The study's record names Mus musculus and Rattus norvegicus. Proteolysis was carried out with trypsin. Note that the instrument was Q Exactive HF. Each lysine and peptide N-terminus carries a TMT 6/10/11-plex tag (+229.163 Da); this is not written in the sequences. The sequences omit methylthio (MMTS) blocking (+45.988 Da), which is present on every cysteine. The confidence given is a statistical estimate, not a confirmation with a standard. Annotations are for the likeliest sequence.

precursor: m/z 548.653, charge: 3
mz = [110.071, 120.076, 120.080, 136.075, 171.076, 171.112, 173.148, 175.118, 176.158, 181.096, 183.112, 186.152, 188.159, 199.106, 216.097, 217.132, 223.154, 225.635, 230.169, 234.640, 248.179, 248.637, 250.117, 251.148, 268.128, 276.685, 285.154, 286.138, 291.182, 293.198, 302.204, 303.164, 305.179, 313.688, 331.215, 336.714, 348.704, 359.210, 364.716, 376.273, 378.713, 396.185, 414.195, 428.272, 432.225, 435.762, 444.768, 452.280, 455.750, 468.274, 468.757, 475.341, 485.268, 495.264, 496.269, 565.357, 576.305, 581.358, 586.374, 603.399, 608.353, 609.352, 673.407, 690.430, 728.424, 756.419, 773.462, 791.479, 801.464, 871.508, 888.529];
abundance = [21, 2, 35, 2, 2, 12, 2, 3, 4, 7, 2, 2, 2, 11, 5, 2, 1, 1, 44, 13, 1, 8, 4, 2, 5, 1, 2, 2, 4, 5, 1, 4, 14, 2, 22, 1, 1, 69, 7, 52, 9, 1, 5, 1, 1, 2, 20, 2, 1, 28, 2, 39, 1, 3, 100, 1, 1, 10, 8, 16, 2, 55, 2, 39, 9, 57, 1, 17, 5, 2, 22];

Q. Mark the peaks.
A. 376.273: y1+, 475.341: y2+, 603.399: y3+, 302.204: y3++, 690.430: y4+, 791.479: y5+, 888.529: y6+, 444.768: y6++, 359.210: b1+, 496.269: b2+, 248.637: b2++, 609.352: b3+, 305.179: b3++, 756.419: b4+, 378.713: b4++, 586.374: y3-NH3+, 673.407: y4-NH3+, 336.714: y4-H2O++, 773.462: y5-H2O+, 871.508: y6-NH3+, 435.762: y6-H2O++, 468.757: b6-H2O++, 576.305: b8-H2O++, 331.215: a1+, 468.274: a2+, 581.358: a3+, 728.424: a4+, 171.112: int. PT-CO, 181.096: int. PT-H2O, 199.106: int. PT, 216.097: int. SQ, 223.154: int. HL-CO, 251.148: int. HL, 268.128: int. PTS-H2O, 286.138: int. PTS, 414.195: int. PTSQ, 110.071: imm. H, 120.080: imm. F, 230.169: cleaved tag

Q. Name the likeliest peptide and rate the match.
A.
1. EHLFPTSQVK (confidence 99%)

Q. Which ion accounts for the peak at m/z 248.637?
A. For m/z 248.637, the assignment is b2++: the first 2 residues (EH), charge 2+.

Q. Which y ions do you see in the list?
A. y1, y2, y3, y4, y5 and y6.

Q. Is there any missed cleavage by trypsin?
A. No.

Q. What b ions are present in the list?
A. b1, b2, b3 and b4.